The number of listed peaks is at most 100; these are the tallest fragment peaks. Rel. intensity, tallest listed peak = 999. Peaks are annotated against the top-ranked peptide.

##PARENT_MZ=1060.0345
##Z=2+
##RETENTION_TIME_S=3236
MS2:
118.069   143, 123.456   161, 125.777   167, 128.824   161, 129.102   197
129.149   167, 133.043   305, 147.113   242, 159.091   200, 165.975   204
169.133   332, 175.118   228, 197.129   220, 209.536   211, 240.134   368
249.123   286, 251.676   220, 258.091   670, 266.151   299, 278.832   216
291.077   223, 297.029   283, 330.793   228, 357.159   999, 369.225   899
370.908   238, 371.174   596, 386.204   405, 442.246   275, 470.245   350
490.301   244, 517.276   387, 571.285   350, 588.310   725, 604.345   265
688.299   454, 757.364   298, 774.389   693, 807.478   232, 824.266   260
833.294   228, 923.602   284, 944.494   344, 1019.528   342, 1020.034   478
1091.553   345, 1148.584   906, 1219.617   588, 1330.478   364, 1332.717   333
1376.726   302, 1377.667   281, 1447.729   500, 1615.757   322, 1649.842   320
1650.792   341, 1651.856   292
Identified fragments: 357.16 b3, 1148.58 y10, 588.31 y5, 774.39 y6, 258.09 int. PC(cam), 371.17 int. PC(cam)I, 1219.62 y11, 1447.73 y13, 688.30 int. PC(cam)ITTD, 386.20 y3-NH3, 517.28 y4, 470.25 b4, 571.29 b5, 1091.55 y9, 944.49 y8, 1332.72 y12, 169.13 a2, 1649.84 y15, 133.04 immonium C(cam), 757.36 y6-NH3, 442.25 a4, 147.11 y1, 197.13 b2, 159.09 immonium W, 129.10 y1-H2O
Candidate: VPC(cam)ITTDLAGFGLWANQQK - 99%
Theoretical neutral mass: 2118.0568 Da | Backbone bonds with an ion: 14 of 18 | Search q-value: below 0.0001

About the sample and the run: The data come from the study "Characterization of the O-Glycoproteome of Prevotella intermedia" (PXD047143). The origin of the sample is Prevotella intermedia ATCC 25611 = DSM 20706. Sample conditions: strain: ATCC 25611. Digested with trypsin. Acquisition was done on Orbitrap Fusion Lumos.